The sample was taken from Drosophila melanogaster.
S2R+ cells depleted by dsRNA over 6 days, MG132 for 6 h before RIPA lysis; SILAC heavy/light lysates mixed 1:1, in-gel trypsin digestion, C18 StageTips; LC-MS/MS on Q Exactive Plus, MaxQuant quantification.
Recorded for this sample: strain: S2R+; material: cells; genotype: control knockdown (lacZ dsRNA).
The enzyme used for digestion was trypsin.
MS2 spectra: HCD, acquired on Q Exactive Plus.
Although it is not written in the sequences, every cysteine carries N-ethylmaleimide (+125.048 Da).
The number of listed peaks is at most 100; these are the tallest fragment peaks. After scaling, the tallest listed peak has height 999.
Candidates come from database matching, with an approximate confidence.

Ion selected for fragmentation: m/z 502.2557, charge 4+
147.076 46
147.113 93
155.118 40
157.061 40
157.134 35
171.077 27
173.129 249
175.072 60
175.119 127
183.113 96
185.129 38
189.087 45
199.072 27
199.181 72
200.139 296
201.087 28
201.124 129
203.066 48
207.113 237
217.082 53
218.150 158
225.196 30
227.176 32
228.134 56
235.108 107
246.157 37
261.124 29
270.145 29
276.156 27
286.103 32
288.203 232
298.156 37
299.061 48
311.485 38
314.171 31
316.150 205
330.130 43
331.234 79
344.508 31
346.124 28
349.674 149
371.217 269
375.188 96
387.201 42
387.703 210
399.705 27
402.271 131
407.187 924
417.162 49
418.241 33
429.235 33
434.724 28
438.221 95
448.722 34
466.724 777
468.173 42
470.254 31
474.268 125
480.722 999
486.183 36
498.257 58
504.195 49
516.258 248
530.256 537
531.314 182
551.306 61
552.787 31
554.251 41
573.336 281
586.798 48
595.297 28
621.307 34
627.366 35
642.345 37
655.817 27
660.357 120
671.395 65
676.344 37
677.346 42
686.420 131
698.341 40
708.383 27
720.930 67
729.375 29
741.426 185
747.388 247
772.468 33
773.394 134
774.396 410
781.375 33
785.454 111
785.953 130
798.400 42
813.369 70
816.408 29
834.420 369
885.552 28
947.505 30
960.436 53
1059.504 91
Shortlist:
#1 RSGHIM(+15.99)DFVISSEEAIAK: 0.99
PTMs: oxidation on M6; Precursor error: -0.1 ppm; Matched intensity: 49%; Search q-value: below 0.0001; Observed mass: 2004.994 Da; Residues the ladder does not order: R1-H4
What each peak is: 147.076 SS-CO internal, 147.113 y1, 157.061 SS-H2O internal, 157.134 AI-CO internal, 175.072 SS internal, 185.129 AI internal, 189.087 SE-CO internal, 199.072 SE-H2O internal, 200.139 y2-H2O, 201.087 EA internal, 201.124 y2-NH3, 217.082 SE internal, 218.150 y2, 276.156 b5++, 314.171 EAI internal, 330.130 EEA internal, 331.234 y3, 346.124 SEE internal, 349.674 b6++, 402.271 y4, 407.187 b7++, 417.162 SEEA internal, 438.221 b4, 480.722 b8++, 530.256 b9++, 531.314 y5, 551.306 b5, 586.798 b10++, 621.307 b11-H2O++, 642.345 y6-H2O, 660.357 y6, 698.341 b6, 729.375 y7-H2O, 747.388 y7, 813.369 b7, 816.408 y8-H2O, 834.420 y8, 947.505 y9, 960.436 b8, 1059.504 b9